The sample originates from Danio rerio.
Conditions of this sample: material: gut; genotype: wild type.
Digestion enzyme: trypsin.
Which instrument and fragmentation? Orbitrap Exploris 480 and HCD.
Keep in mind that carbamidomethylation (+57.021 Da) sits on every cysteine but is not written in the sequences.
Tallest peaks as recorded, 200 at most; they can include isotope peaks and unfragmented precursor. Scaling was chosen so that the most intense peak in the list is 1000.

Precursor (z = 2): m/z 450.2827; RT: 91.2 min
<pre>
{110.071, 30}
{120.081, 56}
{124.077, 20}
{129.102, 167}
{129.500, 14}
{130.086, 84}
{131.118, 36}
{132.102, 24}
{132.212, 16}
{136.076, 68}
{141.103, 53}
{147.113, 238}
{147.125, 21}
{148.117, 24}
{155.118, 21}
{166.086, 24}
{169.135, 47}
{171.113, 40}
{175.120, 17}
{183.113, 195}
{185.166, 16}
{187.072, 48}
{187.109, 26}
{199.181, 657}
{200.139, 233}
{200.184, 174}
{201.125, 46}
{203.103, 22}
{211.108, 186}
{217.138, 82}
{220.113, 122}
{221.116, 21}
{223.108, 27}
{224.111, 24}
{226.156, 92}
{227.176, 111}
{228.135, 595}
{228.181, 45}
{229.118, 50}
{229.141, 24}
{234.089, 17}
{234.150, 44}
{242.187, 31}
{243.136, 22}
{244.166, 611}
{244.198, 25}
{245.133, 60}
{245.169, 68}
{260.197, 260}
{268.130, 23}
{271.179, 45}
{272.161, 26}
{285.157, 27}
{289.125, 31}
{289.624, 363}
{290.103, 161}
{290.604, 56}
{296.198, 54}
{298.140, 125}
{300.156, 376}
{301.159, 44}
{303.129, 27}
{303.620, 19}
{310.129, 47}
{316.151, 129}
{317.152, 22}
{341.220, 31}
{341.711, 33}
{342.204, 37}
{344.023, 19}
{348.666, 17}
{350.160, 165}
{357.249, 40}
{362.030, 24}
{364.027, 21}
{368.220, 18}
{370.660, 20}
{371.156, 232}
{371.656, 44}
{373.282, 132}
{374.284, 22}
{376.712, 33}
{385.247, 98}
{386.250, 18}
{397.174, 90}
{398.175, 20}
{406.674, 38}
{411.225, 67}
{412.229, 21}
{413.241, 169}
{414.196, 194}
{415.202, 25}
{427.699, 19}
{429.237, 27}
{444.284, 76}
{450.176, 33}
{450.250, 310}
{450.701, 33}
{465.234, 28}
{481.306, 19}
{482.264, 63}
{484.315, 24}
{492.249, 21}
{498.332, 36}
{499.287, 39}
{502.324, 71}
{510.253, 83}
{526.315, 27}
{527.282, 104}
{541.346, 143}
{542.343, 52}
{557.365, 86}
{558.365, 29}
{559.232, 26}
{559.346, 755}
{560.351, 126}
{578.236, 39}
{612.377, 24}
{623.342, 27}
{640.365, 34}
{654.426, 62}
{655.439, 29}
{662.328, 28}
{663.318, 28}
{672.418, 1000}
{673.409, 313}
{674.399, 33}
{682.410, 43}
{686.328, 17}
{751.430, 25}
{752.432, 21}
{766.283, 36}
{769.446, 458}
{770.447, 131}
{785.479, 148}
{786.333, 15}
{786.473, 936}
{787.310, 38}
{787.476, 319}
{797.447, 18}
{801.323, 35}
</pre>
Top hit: INIGEILK, probability 99%
Modifications: none
Monoisotopic mass: 898.5488 Da
Precursor mass error: +2.3 ppm
Explained intensity: 50%
Cleavages seen: 7 of 7
Organism: Danio rerio
Neutral mass: 898.551 Da
Termini: one end was not made by the enzyme
Residues whose order the peaks leave open: none
Peak identities: y1 at 147.113, y2 at 260.197, y3 at 373.282, y4 at 502.324, y5 at 559.346, y7 at 786.473, b2 at 228.135, b3 at 341.220, b5 at 527.282, b6 at 640.365, y1-H2O at 129.102, y1-NH3 at 130.086, y2-H2O at 242.187, y4-H2O at 484.315, y6-H2O at 654.426, y7-NH3 at 769.446, b2-NH3 at 211.108, b5-NH3 at 510.253, b6-NH3 at 623.342, a2 at 200.139, a5 at 499.287, int(IG) at 171.113, int(GE) at 187.072, int(IL-CO) at 199.181, int(IL) at 227.176, int(EI) at 243.136, int(NIG) at 285.157, int(IGE) at 300.156, int(IGEI) at 413.241, int(NIGE) at 414.196, y1 iso1 at 148.117, int(IL-CO) iso1 at 200.184, int(IGE) iso1 at 301.159, y3 iso1 at 374.284, int(NIGE) iso1 at 415.202, y5 iso1 at 560.351, y7-NH3 iso1 at 770.447, y7 iso1 at 787.476